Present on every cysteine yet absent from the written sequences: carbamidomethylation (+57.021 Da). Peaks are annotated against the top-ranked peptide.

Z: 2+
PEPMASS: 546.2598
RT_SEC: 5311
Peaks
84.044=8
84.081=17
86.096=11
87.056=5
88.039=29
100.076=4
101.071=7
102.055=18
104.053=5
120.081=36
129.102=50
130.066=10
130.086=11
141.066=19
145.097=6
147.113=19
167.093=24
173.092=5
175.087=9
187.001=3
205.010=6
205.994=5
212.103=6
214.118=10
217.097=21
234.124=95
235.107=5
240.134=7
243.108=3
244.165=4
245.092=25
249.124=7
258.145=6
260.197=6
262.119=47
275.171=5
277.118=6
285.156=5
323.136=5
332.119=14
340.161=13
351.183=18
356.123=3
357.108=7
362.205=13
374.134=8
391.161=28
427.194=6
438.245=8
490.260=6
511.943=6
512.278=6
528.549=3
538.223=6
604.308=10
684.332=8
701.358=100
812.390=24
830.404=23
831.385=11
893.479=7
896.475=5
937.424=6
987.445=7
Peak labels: Imm-E-18 84.044, Imm-K-17 84.081, a1 87.056, Imm-Q 101.071, Imm-E 102.055, Imm-F 120.081, y1-18 129.102, y1-17 130.086, y1 147.113, internal-PN 212.103, a2 234.124, internal-NQ 243.108, b2-17 245.092, internal-FE-28 249.124, y2-17 258.145, b2 262.119, y2 275.171, internal-FE 277.118, internal-PNQ 340.161, y6^2 351.183, y3 362.205, b3-17 374.134, b3 391.161, internal-PNQS 427.194, y4 490.260, y5 604.308, y6-17 684.332, y6 701.358, y7-18 812.390, y7 830.404
Ranked matches:
- NFEPNQSQK, probability 99%
Molecular formula: C46H70N14O17
Cleavages seen: 7 of 8
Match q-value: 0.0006
Protein match: AAA family ATPase (EGW01_00280, A0A3N5CPK3)
Protein positions: 169-177
Precursor neutral mass: 1090.505 Da
Stretches of unproven order: N1-F2

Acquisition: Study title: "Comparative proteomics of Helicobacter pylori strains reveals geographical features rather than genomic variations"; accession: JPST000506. Sample conditions: organism: Helicobacter pylori. Digestion protease: trypsin.